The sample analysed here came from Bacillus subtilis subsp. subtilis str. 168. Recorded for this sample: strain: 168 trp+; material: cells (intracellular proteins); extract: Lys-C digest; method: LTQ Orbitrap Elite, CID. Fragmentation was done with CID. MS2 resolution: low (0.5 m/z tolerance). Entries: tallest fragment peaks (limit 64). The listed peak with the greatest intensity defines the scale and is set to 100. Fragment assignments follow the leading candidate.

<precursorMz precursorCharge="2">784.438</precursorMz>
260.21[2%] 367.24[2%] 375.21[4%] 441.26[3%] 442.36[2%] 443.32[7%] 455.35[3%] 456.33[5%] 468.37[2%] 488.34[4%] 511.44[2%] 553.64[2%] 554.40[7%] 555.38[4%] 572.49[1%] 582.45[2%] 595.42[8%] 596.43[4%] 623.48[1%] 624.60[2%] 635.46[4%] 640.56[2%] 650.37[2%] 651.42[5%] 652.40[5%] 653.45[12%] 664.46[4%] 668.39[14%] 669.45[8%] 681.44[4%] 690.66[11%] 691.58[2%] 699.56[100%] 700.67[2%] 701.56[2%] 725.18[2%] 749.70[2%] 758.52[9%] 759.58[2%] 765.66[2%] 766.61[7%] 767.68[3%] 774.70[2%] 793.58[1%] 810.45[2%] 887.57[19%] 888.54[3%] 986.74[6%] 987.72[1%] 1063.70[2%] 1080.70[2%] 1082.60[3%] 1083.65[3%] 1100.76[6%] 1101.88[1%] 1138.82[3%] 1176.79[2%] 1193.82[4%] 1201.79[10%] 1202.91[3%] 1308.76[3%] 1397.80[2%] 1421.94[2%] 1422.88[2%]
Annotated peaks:
375.21	y3
488.34	y4
554.40	a6
653.45	a7
664.46	b7-NH3
681.44	b7
690.66	y13-H2O 2+
699.56	y13 2+
758.52	y7
759.58	y7 isotope
810.45	b8
887.57	y8
888.54	y8 isotope
986.74	y9
987.72	y9 isotope
1082.60	y10-H2O
1100.76	y10
1101.88	y10 isotope
1176.79	b12-NH3
1193.82	b12
1201.79	y11
1202.91	y11 isotope
1308.76	b13
Plausible peptides:
* GLPVTNVEGNVIDLK [0.99]
Modifications: none
Chemical formula: C69H118N18O23
Backbone bonds with an ion: 9 of 14
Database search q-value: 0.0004
Precursor neutral mass: 1566.861 Da
Order not shown by the fragments: G1-L2, P3-V4, G9-V11, L14-K15